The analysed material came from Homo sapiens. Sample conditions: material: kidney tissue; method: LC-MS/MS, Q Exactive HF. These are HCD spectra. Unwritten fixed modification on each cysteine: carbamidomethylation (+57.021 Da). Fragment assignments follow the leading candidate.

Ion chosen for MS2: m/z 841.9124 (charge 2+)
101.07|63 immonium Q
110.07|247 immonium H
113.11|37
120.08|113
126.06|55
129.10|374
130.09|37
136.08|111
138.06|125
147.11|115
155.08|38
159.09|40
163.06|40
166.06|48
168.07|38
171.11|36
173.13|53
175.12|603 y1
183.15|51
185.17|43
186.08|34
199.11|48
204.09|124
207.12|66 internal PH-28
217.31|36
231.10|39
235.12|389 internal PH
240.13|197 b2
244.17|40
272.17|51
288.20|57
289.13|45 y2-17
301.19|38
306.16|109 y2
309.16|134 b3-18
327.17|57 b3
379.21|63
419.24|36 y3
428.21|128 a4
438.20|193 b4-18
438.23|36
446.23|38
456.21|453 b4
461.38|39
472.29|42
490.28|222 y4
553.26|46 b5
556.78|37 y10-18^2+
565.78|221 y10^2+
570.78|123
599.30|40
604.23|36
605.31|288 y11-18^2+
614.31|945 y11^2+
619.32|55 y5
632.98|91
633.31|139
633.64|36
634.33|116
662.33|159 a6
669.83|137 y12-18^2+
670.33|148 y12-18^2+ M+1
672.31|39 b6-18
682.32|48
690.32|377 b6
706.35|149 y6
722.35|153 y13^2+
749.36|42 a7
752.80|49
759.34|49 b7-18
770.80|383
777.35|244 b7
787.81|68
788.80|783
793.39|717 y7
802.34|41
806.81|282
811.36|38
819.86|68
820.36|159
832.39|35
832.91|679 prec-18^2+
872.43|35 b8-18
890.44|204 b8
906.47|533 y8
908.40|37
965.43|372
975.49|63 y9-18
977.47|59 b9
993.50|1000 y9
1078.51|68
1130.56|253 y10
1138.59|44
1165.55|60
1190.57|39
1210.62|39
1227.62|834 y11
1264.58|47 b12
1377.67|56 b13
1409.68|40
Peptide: [-17.0265]-QKSEPHSLSSEALMR (99%)
PTMs: cyclisation to pyroglutamate on the N-terminus | Error: +0.5 ppm | From protein: Diablo IAP-binding mitochondrial protein (DIABLO, Q9NR28) | Precursor neutral mass: 1681.810 Da | Residues the ladder does not order: Q1-K2